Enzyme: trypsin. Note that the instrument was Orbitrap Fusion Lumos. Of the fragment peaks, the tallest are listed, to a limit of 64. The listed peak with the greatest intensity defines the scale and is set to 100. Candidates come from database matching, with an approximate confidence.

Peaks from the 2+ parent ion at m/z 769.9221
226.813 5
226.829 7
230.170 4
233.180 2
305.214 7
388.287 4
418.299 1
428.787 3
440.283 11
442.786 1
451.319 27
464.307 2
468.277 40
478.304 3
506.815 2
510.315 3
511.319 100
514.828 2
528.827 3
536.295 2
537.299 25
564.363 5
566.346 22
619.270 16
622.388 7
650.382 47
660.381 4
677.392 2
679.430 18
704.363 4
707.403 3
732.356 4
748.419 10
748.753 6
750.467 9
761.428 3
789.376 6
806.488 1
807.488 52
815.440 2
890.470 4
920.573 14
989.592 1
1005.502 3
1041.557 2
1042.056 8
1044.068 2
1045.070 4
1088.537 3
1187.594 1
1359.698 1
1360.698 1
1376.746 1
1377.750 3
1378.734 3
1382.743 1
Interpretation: [+304.2071]-YC[+47.9847]LGAIDK[+304.2071] (0.80) / [+304.2071]-YC[+47.9847]LGALDK[+304.2071] (0.10)
The sequence fits with Ile and with Leu.
Neutral mass: 1537.830 Da
Fragment assignments under the best match:
y1: 451.319
y2: 566.346
y3: 679.430
y4: 750.467
y5: 807.488
y6: 920.573
b1: 468.277
b2: 619.270
b3: 732.356
b4: 789.376
a1: 440.283
a3: 704.363
whole tag: 305.214